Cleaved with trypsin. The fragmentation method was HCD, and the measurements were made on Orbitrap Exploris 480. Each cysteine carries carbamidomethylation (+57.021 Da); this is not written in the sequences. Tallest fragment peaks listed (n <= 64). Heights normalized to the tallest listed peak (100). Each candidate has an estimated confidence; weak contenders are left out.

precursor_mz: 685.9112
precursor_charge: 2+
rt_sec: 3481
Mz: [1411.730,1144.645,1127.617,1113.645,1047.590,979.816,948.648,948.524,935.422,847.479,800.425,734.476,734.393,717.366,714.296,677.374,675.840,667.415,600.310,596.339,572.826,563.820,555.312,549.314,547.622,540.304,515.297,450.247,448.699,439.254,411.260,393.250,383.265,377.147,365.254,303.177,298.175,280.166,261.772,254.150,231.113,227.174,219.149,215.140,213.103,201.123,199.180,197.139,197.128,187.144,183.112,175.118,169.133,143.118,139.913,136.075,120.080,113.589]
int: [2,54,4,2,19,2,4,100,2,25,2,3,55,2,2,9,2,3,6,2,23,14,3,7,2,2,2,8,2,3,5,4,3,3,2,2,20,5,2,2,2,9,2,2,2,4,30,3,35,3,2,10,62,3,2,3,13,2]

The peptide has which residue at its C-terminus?
Arginine, R.

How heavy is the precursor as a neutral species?
Applying (m/z − 1.00728) × 2 yields 1369.808 Da.

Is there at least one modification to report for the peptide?
No, none to report.

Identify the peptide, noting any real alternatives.
LIPVTLGQVFQR (highly likely) / LLPVTLGQVFQR (less likely)
The I/L forms fit the peaks equally well.

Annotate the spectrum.
| m/z | ion |
|---|---|
| 175.118 | y1 +R |
| 303.177 | y2 +Q |
| 450.247 | y3 +F |
| 549.314 | y4 +V |
| 677.374 | y5 +Q |
| 734.393 | y6 +G |
| 847.479 | y7 +L |
| 948.524 | y8 +T |
| 1047.590 | y9 +V |
| 1144.645 | y10 +P |
| 572.826 | y10++ |
| 227.174 | b2 +LI |
| 717.366 | y6-NH3 |
| 515.297 | y9-H2O++ |
| 1127.617 | y10-NH3 |
| 563.820 | y10-H2O++ |
| 199.180 | a2 |
| 169.133 | internal PV-CO |
| 183.112 | internal VT-H2O |
| 187.144 | internal TL-CO |
| 197.128 | internal PV |
| 201.123 | internal VT |
| 215.140 | internal TL |
| 280.166 | internal PVT-H2O |
| 298.175 | internal PVT |
| 411.260 | internal IPVT |
| 596.339 | internal PVTLGQ |
| 120.080 | imm F |

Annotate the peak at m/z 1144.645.
Ion: y10. m/z: 1144.645. Corresponds to the last 10 residues (PVTLGQVFQR), charge 1+.

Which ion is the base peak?
The annotation at m/z 948.524 is y8, which stands for the last 8 residues (TLGQVFQR), charge 1+.